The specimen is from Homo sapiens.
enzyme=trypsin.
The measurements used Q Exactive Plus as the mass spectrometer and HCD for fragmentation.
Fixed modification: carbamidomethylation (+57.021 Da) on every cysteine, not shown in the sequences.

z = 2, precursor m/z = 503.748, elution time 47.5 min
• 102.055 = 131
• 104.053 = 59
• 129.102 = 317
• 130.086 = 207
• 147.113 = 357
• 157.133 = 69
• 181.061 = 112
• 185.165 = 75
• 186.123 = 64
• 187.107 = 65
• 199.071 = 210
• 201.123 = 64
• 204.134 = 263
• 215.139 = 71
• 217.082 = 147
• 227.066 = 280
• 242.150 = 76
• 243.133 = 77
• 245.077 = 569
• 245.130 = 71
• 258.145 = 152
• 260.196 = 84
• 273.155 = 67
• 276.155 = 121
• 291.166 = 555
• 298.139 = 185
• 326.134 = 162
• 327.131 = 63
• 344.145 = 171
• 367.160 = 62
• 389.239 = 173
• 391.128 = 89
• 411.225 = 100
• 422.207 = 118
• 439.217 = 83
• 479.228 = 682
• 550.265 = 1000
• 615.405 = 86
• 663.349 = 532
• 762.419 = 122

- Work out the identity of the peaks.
  147.113 → y(1)
204.134 → y(2)
291.166 → y(3)
422.207 → y(4)
479.228 → y(5)
550.265 → y(6)
663.349 → y(7)
762.419 → y(8)
245.077 → b(2)
344.145 → b(3)
129.102 → y(1)-H2O
130.086 → y(1)-NH3
186.123 → y(2)-H2O
187.107 → y(2)-NH3
273.155 → y(3)-H2O
227.066 → b(2)-H2O
326.134 → b(3)-H2O
439.217 → b(4)-H2O
102.055 → a(1)
217.082 → a(2)
242.150 → int LAG
104.053 → immonium M

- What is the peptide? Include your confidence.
  EDVLAGMSGK
How sure: 0.99

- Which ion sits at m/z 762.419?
  The signal at m/z 762.419 corresponds to y(8), namely the last 8 residues (VLAGMSGK), charge 1+.

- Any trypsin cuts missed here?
  Missed sites: 0.

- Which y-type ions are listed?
  y1, y2, y3, y4, y5, y6, y7 and y8.